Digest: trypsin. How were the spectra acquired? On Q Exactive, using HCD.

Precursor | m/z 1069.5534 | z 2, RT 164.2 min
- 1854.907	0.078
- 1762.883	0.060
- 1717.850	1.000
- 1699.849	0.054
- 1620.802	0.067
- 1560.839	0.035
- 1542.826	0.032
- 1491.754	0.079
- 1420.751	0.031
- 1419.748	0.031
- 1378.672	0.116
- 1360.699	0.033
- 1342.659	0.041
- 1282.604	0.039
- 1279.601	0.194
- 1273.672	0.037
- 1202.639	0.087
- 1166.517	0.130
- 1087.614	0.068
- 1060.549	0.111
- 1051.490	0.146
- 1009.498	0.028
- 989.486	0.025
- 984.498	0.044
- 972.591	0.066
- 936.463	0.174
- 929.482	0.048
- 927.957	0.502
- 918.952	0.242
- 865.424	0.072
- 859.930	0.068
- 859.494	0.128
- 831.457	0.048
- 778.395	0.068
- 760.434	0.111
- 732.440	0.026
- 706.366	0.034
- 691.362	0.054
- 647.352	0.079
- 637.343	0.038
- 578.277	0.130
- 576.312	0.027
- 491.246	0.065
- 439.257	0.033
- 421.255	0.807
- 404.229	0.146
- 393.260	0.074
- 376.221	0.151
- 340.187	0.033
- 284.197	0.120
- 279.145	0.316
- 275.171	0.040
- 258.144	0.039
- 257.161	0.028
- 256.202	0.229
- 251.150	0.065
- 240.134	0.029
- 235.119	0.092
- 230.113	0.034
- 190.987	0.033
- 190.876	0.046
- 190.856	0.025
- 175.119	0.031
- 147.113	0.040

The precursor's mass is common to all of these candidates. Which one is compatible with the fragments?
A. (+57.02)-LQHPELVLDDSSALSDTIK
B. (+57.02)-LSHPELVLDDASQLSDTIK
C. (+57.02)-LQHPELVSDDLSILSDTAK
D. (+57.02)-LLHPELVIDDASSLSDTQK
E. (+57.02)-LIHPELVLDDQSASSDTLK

D, namely (+57.02)-LLHPELVIDDASSLSDTQK. b and y ions matched to peaks: 2 for A, 3 for B, 2 for C, 31 for D and 20 for E.

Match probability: 85%
Identified fragments:
1717.85 → y16
421.26 → b3
927.96 → y17^2
918.95 → y17-H2O^2
256.20 → a2
1279.60 → y12
936.46 → y9
376.22 → y3
1051.49 → y10
1166.52 → y11
578.28 → y5
284.20 → b2
1378.67 → y13
760.43 → b6
1060.55 → p-H2O^2
235.12 → internal-HP
1202.64 → b10
1491.75 → y14
647.35 → b5
1854.91 → y17
393.26 → a3
865.42 → y8
778.40 → y7
1087.61 → b9
1620.80 → y15
972.59 → b8
491.25 → y4
251.15 → internal-LH
1762.88 → b16
1699.85 → y16-H2O
691.36 → y6
984.50 → y18^2
147.11 → y1
275.17 → y2
258.14 → y2-NH3
637.34 → b11^2
1273.67 → b11
1560.84 → b14
230.11 → internal-TQ
439.26 → internal-PELV
340.19 → internal-PEL
1360.70 → b12
1542.83 → b14-H2O
257.16 → y2-H2O
732.44 → a6